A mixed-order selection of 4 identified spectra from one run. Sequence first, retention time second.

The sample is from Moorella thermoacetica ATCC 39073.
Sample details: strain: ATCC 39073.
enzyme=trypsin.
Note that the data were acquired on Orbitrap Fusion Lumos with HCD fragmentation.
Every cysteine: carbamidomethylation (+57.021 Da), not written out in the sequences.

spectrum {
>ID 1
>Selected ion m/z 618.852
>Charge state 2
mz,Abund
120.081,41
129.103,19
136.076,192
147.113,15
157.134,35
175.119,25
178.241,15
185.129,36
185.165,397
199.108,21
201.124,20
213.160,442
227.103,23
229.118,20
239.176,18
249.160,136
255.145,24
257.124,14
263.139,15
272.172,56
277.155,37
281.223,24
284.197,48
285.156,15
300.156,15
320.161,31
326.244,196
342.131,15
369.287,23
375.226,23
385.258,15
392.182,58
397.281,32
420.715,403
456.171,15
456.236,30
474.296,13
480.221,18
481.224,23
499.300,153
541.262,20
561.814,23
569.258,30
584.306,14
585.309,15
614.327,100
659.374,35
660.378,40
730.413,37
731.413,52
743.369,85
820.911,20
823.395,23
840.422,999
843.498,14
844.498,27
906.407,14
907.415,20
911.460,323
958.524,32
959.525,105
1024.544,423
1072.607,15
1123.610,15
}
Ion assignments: 175.119 y1, 272.172 y2, 385.258 y3, 499.300 y4, 614.327 y5, 743.369 y6, 840.422 y7, 420.715 y7++, 911.460 y8, 456.236 y8++, 1024.544 y9, 1123.610 y10, 213.160 b2, 326.244 b3, 397.281 b4, 255.145 y2-NH3, 823.395 y7-NH3, 185.165 a2, 369.287 a4, 157.134 internal LA-CO, 185.129 internal LA, 199.108 internal PE-CO, 227.103 internal PE, 284.197 internal VLA, 342.131 internal PED, 456.171 internal PEDN, 569.258 internal PEDNL
Best hit: LVLAPEDNLPR - very strong
RT: 58.9 min

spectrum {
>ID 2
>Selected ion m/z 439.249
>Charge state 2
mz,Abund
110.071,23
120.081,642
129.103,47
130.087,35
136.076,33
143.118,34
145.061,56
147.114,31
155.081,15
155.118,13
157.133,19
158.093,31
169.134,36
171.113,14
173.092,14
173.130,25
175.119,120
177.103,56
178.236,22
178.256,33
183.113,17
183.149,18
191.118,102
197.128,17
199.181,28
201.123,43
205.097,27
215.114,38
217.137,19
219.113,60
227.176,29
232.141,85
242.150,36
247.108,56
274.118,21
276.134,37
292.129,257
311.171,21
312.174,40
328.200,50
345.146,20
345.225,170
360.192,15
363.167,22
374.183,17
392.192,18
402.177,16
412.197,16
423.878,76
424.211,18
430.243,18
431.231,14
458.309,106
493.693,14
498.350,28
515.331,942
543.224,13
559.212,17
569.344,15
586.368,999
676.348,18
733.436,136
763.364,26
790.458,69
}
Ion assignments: 175.119 y1, 232.141 y2, 345.225 y3, 458.309 y4, 515.331 y5, 586.368 y6, 733.436 y7, 790.458 y8, 145.061 b2, 292.129 b3, 363.167 b4, 158.093 y1-NH3, 215.114 y2-NH3, 328.200 y3-NH3, 569.344 y6-NH3, 274.118 b3-H2O, 402.177 b5-H2O, 430.243 prec-H2O++, 143.118 internal GL-CO, 171.113 internal GL, 177.103 internal GF-CO, 191.118 internal FA-CO, 199.181 internal LI-CO, 205.097 internal GF, 219.113 internal FA, 227.176 internal LI, 242.150 internal AGL, 276.134 internal GFA, 120.081 imm. F
Best hit: SGFAGLIGR - very strong
RT: 59.5 min

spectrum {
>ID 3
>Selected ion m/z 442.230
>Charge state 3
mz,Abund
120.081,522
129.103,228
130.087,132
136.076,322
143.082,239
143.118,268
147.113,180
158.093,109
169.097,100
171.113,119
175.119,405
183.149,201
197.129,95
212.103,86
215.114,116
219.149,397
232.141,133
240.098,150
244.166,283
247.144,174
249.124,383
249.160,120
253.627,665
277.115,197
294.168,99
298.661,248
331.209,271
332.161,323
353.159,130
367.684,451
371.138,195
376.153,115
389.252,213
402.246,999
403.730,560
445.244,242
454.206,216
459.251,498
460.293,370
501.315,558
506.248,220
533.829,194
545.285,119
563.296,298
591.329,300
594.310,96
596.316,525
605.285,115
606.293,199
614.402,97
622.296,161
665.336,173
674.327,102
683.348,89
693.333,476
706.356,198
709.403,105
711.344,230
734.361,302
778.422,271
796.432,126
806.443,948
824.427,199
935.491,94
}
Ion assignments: 175.119 y1, 389.252 y3, 460.293 y4, 591.329 y5, 706.356 y6, 594.310 y10++, 294.168 b2, 506.248 b4, 253.627 b4++, 734.361 b6, 367.684 b6++, 158.093 y1-NH3
Best hit: HRPDIDMATLR - very strong
RT: 29.6 min

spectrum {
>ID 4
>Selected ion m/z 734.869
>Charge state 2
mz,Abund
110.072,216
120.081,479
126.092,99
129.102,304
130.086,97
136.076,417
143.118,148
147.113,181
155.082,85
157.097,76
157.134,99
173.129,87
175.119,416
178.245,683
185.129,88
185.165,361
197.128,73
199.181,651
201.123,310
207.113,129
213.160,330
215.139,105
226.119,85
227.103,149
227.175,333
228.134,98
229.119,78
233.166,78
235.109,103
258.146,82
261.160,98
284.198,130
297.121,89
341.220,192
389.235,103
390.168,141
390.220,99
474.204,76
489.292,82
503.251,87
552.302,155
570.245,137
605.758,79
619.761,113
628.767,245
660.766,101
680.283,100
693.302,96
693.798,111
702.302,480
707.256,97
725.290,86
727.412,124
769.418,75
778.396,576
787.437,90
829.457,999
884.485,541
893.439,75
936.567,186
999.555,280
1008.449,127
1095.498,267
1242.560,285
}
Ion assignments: 147.113 y1, 389.235 y3, 552.302 y4, 778.396 y6, 893.439 y7, 1008.449 y8, 1095.498 y9, 1242.560 y10, 227.175 b2, 129.102 y1-H2O, 130.086 y1-NH3, 258.146 y2-H2O, 199.181 a2, 390.168 internal PEY, 503.251 internal PEYI, 120.081 imm. F, 136.076 imm. Y
Best hit: LLFSDDPEYIEK - very strong
RT: 76.8 min